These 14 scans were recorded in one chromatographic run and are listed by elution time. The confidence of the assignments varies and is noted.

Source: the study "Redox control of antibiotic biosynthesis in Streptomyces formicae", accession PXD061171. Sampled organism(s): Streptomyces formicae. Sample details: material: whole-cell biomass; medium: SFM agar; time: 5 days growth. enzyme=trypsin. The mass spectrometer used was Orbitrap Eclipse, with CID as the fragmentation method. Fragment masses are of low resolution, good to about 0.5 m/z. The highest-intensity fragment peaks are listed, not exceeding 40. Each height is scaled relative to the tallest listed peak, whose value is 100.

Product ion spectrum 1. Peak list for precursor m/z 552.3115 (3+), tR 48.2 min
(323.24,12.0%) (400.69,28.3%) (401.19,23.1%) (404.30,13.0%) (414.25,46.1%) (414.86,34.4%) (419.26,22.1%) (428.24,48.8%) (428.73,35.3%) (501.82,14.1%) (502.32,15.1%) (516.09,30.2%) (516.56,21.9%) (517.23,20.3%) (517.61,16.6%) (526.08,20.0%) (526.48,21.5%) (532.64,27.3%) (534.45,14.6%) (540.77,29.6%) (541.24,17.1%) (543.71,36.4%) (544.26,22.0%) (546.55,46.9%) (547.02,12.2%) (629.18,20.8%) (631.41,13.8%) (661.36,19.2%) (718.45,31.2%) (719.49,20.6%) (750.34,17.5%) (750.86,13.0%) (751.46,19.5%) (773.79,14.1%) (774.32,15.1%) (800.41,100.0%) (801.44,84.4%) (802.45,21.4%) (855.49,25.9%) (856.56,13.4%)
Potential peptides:
#1 (+304.21)-VLNSHPSVSPASR (confidence 0.45)
Observed mass: 1653.913 Da
Fragment ions:
517.23	y5
800.41	y8
400.69	y8(2+)
404.30	b1
631.41	b3
718.45	b4
855.49	b5
428.24	b5(2+)
546.55	precursor-H2O(3+)
856.56	b5 iso1

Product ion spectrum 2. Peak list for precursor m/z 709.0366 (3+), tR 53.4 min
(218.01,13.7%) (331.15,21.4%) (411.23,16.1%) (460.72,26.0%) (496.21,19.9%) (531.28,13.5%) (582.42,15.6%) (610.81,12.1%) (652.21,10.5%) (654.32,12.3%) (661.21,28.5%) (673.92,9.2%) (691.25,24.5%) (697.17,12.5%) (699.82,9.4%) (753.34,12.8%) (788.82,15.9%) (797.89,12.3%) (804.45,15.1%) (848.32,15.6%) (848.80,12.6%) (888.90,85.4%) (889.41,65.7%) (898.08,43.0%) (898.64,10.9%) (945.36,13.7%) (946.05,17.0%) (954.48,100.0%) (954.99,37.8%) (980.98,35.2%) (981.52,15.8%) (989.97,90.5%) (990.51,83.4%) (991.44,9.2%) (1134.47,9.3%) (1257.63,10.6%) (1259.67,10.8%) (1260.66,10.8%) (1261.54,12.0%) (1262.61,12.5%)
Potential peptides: unidentified
Observed mass: 2124.088 Da

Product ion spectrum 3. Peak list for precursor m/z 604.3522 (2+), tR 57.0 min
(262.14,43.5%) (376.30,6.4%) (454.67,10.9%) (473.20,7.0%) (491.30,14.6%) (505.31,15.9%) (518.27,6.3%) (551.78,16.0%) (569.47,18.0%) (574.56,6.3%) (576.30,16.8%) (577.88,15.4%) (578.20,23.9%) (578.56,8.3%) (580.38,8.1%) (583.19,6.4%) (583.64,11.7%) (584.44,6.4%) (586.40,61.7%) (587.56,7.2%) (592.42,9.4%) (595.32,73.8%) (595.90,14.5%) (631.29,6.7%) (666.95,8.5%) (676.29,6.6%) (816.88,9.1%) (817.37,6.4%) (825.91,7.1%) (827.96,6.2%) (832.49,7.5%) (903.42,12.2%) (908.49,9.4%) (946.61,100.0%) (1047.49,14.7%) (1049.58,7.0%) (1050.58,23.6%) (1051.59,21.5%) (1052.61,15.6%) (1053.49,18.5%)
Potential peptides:
#1 (+304.21)-AAALSLDSR (confidence 0.45)
Observed mass: 1206.690 Da
Fragment ions:
262.14	y2
832.49	y8
376.30	b1
518.27	b3
631.29	b4
946.61	b7
473.20	y4-NH3
595.32	precursor-H2O(2+)

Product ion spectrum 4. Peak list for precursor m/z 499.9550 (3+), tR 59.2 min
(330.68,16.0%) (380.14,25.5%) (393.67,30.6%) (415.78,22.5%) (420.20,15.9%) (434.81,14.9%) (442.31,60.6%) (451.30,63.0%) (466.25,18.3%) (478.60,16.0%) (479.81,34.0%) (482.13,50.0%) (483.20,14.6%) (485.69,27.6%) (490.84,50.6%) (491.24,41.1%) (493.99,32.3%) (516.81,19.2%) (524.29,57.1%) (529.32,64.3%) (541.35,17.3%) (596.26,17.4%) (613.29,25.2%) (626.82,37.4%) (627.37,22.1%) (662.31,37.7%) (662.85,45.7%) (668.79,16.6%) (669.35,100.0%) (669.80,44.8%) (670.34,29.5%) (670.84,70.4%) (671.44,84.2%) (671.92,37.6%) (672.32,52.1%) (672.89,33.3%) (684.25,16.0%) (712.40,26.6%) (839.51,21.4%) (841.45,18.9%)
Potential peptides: unidentified
Observed mass: 1496.843 Da

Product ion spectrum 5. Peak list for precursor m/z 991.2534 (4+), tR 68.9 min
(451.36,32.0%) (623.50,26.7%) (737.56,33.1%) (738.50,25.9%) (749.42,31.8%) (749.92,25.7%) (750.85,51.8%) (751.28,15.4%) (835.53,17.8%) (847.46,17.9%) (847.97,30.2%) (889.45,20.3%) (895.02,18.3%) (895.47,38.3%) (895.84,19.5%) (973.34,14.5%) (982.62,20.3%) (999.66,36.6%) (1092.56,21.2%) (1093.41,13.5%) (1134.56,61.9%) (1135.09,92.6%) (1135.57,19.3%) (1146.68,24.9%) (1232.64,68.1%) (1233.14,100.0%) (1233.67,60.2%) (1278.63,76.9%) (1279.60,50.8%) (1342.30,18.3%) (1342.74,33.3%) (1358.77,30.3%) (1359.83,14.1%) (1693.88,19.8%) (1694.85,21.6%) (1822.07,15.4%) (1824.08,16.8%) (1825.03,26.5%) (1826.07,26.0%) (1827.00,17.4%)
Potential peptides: no peptide assigned
Observed mass: 3960.984 Da

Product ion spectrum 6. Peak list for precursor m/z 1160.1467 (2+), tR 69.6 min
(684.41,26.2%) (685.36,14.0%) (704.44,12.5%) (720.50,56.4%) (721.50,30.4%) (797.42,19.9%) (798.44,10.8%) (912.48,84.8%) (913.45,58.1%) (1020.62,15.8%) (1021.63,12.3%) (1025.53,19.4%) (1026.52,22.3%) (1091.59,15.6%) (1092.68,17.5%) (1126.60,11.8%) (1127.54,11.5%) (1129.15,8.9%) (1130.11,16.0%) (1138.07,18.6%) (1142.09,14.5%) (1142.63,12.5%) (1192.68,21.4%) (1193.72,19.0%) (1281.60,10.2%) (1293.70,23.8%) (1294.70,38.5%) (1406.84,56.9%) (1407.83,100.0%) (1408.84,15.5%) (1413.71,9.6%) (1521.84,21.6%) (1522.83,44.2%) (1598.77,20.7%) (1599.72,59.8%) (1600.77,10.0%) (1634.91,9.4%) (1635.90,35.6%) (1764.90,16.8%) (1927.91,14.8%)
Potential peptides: no confident match
Observed mass: 2318.279 Da

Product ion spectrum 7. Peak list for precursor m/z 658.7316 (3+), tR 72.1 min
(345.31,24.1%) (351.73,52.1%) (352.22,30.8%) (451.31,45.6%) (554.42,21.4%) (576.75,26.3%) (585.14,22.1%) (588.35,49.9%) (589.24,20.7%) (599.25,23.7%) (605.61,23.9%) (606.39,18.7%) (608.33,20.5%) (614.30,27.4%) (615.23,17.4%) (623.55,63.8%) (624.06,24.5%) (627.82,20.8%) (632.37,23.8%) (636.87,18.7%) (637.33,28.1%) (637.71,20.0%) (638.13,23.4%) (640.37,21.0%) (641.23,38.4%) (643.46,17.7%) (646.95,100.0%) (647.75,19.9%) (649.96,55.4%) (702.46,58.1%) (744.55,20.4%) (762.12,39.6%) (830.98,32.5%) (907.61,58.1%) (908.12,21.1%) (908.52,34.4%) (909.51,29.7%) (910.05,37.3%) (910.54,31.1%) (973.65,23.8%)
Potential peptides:
#1 (+304.21)-ANVLLNAGQSLHK(+304.21) with an M+1 precursor (confidence 0.50)
#2 (+304.21)-TRVQLAADARHK(+304.21) (confidence 0.10)
Observed mass: 1973.173 Da (M+1 peak)
Fragment ions for the first candidate:
451.31	y1
588.35	y2
973.65	y6
702.46	b4
637.33	b10(2+)
762.12	b12(2+)

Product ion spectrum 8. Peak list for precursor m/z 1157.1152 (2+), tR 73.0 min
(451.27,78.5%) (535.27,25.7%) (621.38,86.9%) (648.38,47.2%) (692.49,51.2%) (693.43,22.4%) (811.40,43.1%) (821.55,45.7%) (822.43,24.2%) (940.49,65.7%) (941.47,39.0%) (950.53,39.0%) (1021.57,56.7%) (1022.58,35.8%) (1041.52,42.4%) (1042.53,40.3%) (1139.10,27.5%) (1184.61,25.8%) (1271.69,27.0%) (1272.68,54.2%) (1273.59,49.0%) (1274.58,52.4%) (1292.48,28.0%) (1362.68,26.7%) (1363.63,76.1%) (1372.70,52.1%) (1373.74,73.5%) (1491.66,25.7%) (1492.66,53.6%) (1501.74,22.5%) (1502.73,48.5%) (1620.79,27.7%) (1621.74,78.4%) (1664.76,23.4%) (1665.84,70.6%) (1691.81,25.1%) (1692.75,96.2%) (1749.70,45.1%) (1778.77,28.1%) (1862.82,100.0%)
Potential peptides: no reliable match
Observed mass: 2312.216 Da

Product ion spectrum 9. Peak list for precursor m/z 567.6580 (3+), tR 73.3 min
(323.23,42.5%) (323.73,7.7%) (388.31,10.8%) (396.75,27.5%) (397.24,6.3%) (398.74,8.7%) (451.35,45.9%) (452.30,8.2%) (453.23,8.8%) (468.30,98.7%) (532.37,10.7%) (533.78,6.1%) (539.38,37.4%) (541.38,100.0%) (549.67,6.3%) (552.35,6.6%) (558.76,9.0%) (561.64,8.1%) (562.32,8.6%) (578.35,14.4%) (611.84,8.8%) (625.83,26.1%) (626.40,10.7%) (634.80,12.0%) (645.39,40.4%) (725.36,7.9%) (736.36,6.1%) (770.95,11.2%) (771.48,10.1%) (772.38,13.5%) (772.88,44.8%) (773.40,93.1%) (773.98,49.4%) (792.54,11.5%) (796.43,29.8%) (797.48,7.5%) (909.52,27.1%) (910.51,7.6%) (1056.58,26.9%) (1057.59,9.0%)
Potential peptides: no confident match
Observed mass: 1699.952 Da

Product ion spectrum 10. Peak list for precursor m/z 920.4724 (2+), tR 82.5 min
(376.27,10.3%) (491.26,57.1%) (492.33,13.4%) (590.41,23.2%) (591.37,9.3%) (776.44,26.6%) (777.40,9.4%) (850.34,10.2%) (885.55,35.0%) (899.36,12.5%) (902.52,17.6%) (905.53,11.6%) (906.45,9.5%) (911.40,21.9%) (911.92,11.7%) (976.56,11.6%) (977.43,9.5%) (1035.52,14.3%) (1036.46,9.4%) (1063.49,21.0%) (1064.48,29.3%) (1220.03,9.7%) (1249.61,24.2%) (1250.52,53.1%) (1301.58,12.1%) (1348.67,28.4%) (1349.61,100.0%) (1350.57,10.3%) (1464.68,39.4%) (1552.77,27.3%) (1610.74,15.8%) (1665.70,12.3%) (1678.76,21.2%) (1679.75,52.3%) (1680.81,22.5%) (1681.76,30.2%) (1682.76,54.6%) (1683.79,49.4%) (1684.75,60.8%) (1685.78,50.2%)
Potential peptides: no reliable match
Observed mass: 1838.930 Da

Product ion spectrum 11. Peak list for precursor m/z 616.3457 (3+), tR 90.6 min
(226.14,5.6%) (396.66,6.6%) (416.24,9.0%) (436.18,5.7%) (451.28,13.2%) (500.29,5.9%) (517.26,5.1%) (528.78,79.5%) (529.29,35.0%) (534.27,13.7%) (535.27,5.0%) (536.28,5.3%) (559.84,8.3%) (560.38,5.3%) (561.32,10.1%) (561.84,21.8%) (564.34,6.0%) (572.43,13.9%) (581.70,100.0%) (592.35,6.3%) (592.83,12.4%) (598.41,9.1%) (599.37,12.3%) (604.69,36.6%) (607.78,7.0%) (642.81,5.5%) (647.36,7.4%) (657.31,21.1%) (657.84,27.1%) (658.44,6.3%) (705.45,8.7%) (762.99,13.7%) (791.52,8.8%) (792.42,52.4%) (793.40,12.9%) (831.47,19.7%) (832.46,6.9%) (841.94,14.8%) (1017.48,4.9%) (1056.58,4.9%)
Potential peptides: no reliable match
Observed mass: 1846.015 Da

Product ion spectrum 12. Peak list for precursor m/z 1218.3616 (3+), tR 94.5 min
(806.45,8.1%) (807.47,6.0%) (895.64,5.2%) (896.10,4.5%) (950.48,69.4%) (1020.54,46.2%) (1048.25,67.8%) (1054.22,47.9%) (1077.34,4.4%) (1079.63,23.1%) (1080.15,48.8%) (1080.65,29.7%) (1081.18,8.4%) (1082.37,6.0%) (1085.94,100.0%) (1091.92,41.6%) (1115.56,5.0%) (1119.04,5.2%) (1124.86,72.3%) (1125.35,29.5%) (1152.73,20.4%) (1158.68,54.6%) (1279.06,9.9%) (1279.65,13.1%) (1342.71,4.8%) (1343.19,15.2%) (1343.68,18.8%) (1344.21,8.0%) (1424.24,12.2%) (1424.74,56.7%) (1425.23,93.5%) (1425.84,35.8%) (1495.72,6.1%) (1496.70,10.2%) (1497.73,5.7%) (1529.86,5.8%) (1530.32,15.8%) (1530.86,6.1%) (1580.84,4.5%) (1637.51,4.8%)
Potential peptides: unidentified
Observed mass: 3652.063 Da

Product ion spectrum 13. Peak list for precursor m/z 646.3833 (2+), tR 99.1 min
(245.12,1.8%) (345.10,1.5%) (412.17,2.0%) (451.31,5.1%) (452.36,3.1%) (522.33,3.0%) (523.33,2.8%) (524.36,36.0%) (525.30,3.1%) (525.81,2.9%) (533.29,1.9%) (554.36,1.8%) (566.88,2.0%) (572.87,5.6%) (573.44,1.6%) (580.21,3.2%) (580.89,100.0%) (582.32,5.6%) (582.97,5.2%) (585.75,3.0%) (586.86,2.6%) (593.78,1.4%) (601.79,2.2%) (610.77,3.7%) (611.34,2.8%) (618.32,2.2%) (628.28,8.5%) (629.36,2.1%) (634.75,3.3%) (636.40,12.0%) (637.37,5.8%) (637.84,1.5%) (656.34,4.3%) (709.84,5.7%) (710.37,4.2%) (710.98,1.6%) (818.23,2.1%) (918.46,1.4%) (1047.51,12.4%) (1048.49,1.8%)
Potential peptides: unidentified
Observed mass: 1290.752 Da

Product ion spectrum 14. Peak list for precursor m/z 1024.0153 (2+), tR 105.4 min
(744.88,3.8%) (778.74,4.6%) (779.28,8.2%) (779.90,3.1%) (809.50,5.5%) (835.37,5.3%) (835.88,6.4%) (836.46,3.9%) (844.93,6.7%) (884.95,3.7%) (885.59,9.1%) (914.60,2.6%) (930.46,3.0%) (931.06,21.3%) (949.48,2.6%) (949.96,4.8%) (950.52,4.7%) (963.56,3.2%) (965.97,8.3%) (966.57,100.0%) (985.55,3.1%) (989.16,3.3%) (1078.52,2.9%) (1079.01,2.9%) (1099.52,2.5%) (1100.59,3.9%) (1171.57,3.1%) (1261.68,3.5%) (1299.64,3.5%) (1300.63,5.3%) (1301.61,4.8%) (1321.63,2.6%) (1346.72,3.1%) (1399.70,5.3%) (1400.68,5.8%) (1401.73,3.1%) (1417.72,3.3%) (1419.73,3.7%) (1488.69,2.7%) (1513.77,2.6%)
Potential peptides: no reliable match
Observed mass: 2046.016 Da